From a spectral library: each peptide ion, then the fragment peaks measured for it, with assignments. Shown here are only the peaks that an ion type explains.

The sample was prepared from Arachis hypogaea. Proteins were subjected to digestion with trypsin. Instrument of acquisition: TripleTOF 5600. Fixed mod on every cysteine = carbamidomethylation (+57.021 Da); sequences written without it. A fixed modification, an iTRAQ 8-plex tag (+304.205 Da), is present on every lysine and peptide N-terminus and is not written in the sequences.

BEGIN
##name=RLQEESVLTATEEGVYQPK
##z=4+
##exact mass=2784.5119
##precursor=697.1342
m/z;INTENSITY;assignment
136.075;0.596;immonium Y
259.090;0.080;internal EE
274.687;0.072;y2++
416.250;0.059;b4++
451.312;0.633;y1
480.782;0.058;b5++
515.286;0.118;b6-H2O++
548.366;1.000;y2
658.414;0.129;y3-H2O
659.398;0.133;y3-NH3
702.453;0.066;b3
716.409;0.129;b10++
757.941;0.107;b11-H2O++
766.920;0.068;b11++
822.465;0.062;y4-NH3
839.480;0.071;y4
840.478;0.076;y4 isotope
915.484;0.081;b14-H2O++
960.548;0.103;b5
1029.563;0.089;b6-H2O
1047.570;0.089;b6
1128.630;0.149;b7-H2O
1146.629;0.334;b7
1259.720;0.178;b8
1342.755;0.405;b9-H2O
1360.775;0.241;b9
1514.812;0.120;b11-H2O
1661.872;0.102;b12
1772.920;0.058;b13-H2O
1790.935;0.137;b13
1847.952;0.325;b14
END
Certainty: 99%